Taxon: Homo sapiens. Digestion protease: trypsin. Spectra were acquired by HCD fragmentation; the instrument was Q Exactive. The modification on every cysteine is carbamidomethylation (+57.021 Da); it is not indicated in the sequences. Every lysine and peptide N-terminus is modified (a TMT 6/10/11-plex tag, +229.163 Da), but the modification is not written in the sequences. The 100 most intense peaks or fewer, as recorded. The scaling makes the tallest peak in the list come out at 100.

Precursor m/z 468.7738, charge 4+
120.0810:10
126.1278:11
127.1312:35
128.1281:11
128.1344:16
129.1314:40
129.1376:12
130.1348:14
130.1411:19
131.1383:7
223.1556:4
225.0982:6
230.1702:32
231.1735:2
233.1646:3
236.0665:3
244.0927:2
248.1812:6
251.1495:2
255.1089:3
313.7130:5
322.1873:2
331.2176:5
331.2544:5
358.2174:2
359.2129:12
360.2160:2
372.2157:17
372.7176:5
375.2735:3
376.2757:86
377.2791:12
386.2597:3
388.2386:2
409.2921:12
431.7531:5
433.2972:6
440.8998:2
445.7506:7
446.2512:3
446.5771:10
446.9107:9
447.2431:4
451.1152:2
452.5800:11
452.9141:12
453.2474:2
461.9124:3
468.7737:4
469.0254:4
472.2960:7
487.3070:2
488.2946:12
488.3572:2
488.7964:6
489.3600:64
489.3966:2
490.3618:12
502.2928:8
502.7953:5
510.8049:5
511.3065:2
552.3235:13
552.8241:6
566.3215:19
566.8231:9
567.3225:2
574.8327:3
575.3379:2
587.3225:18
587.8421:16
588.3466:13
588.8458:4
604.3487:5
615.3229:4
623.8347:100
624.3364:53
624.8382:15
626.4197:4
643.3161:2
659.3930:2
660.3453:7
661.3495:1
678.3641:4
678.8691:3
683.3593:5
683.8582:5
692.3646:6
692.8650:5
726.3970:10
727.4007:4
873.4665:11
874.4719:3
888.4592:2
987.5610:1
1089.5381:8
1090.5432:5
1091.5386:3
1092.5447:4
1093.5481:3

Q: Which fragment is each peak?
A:
  376.2757 y1 +K
  489.3600 y2 +L
  626.4197 y3 +H
  313.7130 y3 2+
  359.2129 b1 +E
  472.2960 b2 +L
  587.3225 b3 +D
  372.2157 b4 2+ +R
  445.7506 b5 2+ +F
  502.2928 b6 2+ +I
  566.3215 b7 2+ +Q
  623.8347 b8 2+ +D
  692.3646 b9 2+ +H
  461.9124 b9 3+
  726.3970 b4-NH3
  873.4665 b5-NH3
  615.3229 b8-NH3 2+
  683.3593 b9-H2O 2+
  331.2176 a1
  468.7737 precursor 4+
  223.1556 HL-CO internal
  244.0927 QD internal
  251.1495 HL internal
  120.0810 immonium F
  230.1702 intact tag
  126.1278 tag reporter
  127.1312 tag reporter
  128.1281 tag reporter
  128.1344 tag reporter
  129.1314 tag reporter
  129.1376 tag reporter
  130.1348 tag reporter
  130.1411 tag reporter
  131.1383 tag reporter
  231.1735 intact tag isotope
  360.2160 b1 isotope
  372.7176 b4 2+ isotope
  377.2791 y1 isotope
  446.2512 b5 2+ isotope
  469.0254 precursor 4+ isotope
  490.3618 y2 isotope
  502.7953 b6 2+ isotope
  566.8231 b7 2+ isotope
  567.3225 b7 2+ 2nd isotope
  624.3364 b8 2+ isotope
  624.8382 b8 2+ 2nd isotope
  683.8582 b9-H2O 2+ isotope
  692.8650 b9 2+ isotope
  727.4007 b4-NH3 isotope
  874.4719 b5-NH3 isotope

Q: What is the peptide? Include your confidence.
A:
1) ELDRFIQDHLK: very high, 99%

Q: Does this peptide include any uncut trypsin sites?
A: Uncut after R4; total 1.

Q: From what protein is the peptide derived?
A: 2'-5'-oligoadenylate synthase 3 (OAS3, Q9Y6K5), residues 415 to 425.

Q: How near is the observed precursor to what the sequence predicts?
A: We calculate m/z 468.7740, so the error is -0.5 ppm.

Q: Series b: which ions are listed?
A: b1, b2, b3, b4, b5, b6, b7, b8 and b9.